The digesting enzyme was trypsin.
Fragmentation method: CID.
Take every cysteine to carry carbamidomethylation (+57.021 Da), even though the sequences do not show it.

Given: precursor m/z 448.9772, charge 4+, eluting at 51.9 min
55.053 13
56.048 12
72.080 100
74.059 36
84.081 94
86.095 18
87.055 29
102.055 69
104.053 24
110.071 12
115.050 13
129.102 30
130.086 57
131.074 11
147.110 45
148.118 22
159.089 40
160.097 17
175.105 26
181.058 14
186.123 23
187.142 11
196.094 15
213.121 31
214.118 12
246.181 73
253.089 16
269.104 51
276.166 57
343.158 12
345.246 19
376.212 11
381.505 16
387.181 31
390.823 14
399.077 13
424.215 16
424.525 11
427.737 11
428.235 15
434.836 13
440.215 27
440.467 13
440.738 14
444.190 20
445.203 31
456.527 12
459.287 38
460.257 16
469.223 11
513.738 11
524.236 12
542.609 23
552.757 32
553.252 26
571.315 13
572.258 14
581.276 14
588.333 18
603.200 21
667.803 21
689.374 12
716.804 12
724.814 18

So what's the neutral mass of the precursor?
M = (m/z − 1.00728) × 4 = 1791.880 Da.

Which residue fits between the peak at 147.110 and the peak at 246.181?
Peak-to-peak difference 99.071; matches valine (V), residue mass 99.068.

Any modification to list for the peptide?
No, nothing to report.

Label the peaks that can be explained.
- immonium V, 72.080
- y1²⁺, 74.059
- immonium K-NH3, 84.081
- immonium L/I, 86.095
- immonium N, 87.055
- immonium E, 102.055
- immonium M, 104.053
- immonium H, 110.071
- y1-H2O, 129.102
- y1-NH3, 130.086
- y1, 147.110
- immonium W, 159.089
- int NV-CO, 186.123
- int NV, 214.118
- y2, 246.181
- int HD, 253.089
- b2, 269.104
- int ENV, 343.158
- y3, 345.246
- y4, 459.287
- b8²⁺, 524.236
- b9²⁺, 552.757
- y5-NH3, 571.315
- y5, 588.333
- b11²⁺, 667.803
- y6, 689.374
- b12²⁺, 724.814

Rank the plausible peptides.
MHDIVHWQGTENVVK (confidence 0.99)

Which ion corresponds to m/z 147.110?
The annotation at m/z 147.110 is y1, which stands for the last residue (K), charge 1+.

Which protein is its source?
Complex I NDUFA9 subunit family protein (HFX_2262, I3R6U0), residues 84 to 98.

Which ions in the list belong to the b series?
b2, b8, b9, b11 and b12.